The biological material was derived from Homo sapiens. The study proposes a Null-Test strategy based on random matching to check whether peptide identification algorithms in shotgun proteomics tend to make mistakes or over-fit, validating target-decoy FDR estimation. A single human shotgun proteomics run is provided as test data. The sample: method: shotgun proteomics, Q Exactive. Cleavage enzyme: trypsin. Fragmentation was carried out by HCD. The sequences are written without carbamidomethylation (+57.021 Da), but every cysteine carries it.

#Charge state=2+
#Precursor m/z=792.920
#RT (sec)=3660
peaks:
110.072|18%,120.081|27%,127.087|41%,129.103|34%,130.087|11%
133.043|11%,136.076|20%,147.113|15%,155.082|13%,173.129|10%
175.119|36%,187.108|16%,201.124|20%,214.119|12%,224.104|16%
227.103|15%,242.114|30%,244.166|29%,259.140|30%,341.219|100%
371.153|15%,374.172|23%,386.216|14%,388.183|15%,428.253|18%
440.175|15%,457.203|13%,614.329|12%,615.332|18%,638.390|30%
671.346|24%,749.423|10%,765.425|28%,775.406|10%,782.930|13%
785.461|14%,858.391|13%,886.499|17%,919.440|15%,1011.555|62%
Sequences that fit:
* [Carbamyl]-SKESVPEFPLSPPK, very high, 99%
Monoisotopic mass: 1583.8195 Da
Protein: Stathmin (STMN1, P16949)
Protein positions: 28-41
Order not fixed by the main ion series: S1-K2, S4-V5, P9-L10
Fragment ions: 147.11 is y1, 244.17 is y2, 341.22 is y3, 428.25 is y4, 638.39 is y6, 785.46 is y7, 1011.56 is y9, 259.14 is b2, 388.18 is b3, 671.35 is b6, 129.10 is y1-H2O, 130.09 is y1-NH3, 242.11 is b2-NH3, 371.15 is b3-NH3, 457.20 is b4-H2O, 173.13 is int. LS-CO, 187.11 is int. SV, 201.12 is int. LS, 227.10 is int. PE, 374.17 is int. PEF, 120.08 is immonium F